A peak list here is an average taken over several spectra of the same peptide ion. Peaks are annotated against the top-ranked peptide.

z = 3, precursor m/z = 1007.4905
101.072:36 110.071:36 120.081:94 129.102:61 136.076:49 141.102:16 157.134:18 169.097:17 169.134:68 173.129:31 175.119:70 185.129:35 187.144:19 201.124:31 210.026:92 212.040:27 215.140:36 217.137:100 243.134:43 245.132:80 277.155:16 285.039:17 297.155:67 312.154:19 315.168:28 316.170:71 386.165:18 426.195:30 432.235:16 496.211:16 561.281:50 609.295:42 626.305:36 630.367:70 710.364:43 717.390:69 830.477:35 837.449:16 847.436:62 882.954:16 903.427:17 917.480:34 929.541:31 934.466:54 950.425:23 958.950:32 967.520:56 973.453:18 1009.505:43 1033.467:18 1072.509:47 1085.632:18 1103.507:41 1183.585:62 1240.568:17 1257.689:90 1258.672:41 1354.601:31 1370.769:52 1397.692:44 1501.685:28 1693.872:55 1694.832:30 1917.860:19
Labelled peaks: 110.071 = H immonium; 120.081 = F immonium; 175.119 = y1; 432.235 = y3; 561.281 = y4; 903.427 = y7; 950.425 = y17-NH3++; 958.950 = y17++; 1103.507 = y9; 1240.568 = y10; 1354.601 = y11; 1501.685 = y12
Assignment: LM[Oxidation]AAGADVFIVGTSGLFNHAENIDEAWR (confidence 90%)
Mods: oxidation on M2 | Molecular formula: C134H202N36O42S

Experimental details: In terms of species, the sample is from Escherichia coli. Dissociation method: HCD.